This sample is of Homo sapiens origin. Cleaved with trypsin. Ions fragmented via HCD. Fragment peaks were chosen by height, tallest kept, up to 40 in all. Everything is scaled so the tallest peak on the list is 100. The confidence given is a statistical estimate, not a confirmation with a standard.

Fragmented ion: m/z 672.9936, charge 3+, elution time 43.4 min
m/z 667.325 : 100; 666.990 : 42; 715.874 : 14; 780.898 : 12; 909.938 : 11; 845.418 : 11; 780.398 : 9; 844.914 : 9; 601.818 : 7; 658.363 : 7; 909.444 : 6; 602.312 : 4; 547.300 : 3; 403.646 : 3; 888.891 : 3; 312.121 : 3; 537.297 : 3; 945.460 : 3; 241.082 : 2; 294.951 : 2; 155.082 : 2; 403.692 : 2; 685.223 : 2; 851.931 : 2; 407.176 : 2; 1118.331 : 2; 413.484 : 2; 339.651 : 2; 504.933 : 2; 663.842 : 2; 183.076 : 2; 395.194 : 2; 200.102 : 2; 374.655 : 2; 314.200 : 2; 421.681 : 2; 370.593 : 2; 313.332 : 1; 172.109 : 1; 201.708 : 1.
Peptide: QAEEEDLQ[Deamidated]REQLQMLR
How sure: probable
Next best: QAEEEDLQREQ[Deamidated]LQMLR (unlikely)
The site of the modification is ambiguous.
Molecular formula: C82H137N25O32S
Explained intensity: 84%
Species: Homo sapiens
Observed mass: 2015.959 Da
Order not shown by the fragments: Q1-A2, R9-L12, Q13-R16
Ions assigned (first sequence):
m/z 667.325 : 100 = precursor-NH3^3; 666.990 : 42 = precursor-H2O^3; 715.874 : 14 = y11^2; 780.898 : 12 = y12^2 isotope; 909.938 : 11 = y14^2 isotope; 845.418 : 11 = y13^2 isotope; 780.398 : 9 = y12^2; 844.914 : 9 = y13^2; 601.818 : 7 = y9^2; 658.363 : 7 = y10^2; 909.444 : 6 = y14^2; 602.312 : 4 = ?; 547.300 : 3 = y4; 403.646 : 3 = ?; 888.891 : 3 = ?; 312.121 : 3 = b3-NH3; 537.297 : 3 = y8^2; 945.460 : 3 = ?; 241.082 : 2 = ?; 294.951 : 2 = ?; 155.082 : 2 = ?; 403.692 : 2 = ?; 685.223 : 2 = b6-NH3; 851.931 : 2 = ?; 407.176 : 2 = ?; 1118.331 : 2 = ?; 413.484 : 2 = ?; 339.651 : 2 = ?; 504.933 : 2 = ?; 663.842 : 2 = ?; 183.076 : 2 = b2-NH3; 395.194 : 2 = ?; 200.102 : 2 = b2; 374.655 : 2 = ?; 314.200 : 2 = ?; 421.681 : 2 = ?; 370.593 : 2 = ?; 313.332 : 1 = ?; 172.109 : 1 = a2; 201.708 : 1 = ?.